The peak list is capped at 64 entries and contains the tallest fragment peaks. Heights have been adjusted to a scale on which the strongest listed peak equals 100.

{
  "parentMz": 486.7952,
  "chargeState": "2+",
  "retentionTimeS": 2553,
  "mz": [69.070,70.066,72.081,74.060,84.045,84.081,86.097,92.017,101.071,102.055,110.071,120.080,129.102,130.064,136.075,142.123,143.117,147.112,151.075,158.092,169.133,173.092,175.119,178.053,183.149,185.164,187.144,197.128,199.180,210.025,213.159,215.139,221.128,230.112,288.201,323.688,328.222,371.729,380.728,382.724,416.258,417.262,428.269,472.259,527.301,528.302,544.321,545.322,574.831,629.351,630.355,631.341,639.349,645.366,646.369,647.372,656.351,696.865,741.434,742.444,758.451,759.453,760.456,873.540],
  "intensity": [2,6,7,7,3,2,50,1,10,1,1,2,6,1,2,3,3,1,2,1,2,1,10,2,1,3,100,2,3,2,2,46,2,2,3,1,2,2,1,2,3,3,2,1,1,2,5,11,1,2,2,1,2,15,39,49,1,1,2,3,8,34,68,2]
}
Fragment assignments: a2 = 187.144, immonium L/I = 86.097, b2 = 215.139, y5 = 645.366, immonium Q = 101.071, y1 = 175.119, y6 = 758.451, a1 = 74.060, y4 = 544.321, immonium Q-NH3 = 84.045, y2 = 288.201, y3 = 416.258, b2-H2O = 197.128, internal-TQ = 230.112, b3 = 328.222, y1-NH3 = 158.092
Top candidate: TLITQQLR, very high
Modifications: none
Formula: C42H77N13O13
Theoretical neutral mass: 971.5764 Da
Mass error: -0.5 ppm
Intensity explained: 48%
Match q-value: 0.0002
Protein's organism: Amycolatopsis mediterranei
Residues whose order the peaks leave open: T1-L2

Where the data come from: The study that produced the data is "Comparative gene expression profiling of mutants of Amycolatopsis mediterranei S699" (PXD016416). Source organism: Amycolatopsis mediterranei S699. Sample conditions: material: cells. Digestion: trypsin. Which instrument? Q Exactive.